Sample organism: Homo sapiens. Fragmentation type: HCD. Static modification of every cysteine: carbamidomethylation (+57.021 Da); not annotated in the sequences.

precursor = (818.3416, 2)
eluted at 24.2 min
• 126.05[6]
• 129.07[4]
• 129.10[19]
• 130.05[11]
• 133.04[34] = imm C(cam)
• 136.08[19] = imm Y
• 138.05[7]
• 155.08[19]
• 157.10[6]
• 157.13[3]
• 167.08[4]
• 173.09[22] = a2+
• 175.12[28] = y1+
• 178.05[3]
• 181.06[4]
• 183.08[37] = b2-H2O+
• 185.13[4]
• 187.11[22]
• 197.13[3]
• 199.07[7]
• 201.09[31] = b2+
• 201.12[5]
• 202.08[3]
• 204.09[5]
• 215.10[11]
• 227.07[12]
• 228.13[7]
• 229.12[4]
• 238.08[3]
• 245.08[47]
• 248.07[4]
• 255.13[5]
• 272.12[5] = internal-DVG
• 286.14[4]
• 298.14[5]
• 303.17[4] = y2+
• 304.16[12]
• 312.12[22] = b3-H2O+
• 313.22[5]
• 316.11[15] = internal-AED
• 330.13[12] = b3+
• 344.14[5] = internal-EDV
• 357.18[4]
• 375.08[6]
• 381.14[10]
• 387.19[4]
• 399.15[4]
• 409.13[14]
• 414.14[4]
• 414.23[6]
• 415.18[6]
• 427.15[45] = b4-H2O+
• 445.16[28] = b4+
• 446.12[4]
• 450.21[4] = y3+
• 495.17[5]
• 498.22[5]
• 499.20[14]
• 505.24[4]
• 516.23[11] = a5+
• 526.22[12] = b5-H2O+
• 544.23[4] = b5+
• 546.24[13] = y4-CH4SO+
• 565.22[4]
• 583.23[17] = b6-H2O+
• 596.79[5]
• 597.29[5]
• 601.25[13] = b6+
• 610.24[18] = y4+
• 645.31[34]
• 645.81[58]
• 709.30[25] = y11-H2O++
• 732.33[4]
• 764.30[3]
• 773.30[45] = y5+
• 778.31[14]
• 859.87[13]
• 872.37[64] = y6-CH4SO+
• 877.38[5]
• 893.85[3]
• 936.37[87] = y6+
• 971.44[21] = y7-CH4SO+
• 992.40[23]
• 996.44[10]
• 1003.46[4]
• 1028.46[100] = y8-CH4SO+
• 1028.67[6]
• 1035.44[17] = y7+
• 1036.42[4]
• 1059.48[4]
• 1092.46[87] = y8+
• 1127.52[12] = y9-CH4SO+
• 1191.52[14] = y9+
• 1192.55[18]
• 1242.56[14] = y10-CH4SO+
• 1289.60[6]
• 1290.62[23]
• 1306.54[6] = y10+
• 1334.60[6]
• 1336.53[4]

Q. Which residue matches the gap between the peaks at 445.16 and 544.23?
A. The gap equals 99.07 and corresponds to valine (V), which has a residue mass of 99.07.

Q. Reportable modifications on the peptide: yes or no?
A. Yes, this peptide has oxidation on M11.

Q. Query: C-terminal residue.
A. R = arginine.

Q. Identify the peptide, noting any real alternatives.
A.
1. EAEDVGVYYCM(+15.99)QR - 99%

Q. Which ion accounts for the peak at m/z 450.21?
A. m/z 450.21 corresponds to y3+, i.e. the last 3 residues (MQR), charge 1+.

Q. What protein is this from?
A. Immunoglobulin kappa variable 2-40 (IGKV2-40, A0A087WW87), residues 105 to 117 (shared; other genes: 1).

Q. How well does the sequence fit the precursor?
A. The calculated m/z equals 818.3425; accordingly, the error equals -1.1 ppm.

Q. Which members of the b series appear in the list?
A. b2, b3, b4, b5 and b6.